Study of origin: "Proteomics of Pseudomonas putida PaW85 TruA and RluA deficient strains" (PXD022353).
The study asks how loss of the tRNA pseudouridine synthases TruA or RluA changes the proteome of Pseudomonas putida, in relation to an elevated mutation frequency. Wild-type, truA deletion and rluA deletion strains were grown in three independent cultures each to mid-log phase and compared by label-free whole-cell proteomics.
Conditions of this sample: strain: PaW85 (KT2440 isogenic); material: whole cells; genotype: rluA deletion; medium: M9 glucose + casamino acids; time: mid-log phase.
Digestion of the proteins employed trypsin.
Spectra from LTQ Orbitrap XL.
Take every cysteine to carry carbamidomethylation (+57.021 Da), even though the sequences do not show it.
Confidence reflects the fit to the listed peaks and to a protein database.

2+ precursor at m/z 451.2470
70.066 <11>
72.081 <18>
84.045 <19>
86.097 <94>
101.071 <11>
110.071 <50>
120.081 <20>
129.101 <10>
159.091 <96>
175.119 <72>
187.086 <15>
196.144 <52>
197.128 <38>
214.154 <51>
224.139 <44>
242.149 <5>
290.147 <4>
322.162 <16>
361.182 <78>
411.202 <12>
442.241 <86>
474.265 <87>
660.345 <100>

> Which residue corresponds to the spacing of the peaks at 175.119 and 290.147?
Peak-to-peak difference 115.028; matches aspartate (D), residue mass 115.027.

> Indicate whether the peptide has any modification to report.
No modifications to list.

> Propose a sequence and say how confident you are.
QLWLADR
Estimated probability: 0.99

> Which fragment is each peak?
175.119 = y1; 290.147 = y2; 361.182 = y3; 474.265 = y4; 660.345 = y5; 242.149 = b2; 322.162 = y5-NH3++; 224.139 = b2-H2O; 411.202 = b3-NH3; 101.071 = a1; 214.154 = a2; 442.241 = precursor-H2O++; 84.045 = immonium Q-NH3; 86.097 = immonium L/I; 159.091 = immonium W

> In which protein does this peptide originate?
Iron-sulfur cluster assembly protein CyaY (cyaY, Q88CF6), residues 59 to 65.

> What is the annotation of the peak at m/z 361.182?
The peak at m/z 361.182 comes from y3, that is, the last 3 residues (ADR), charge 1+.

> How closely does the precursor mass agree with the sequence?
Compared with the calculated m/z (451.2482), the error amounts to -2.6 ppm.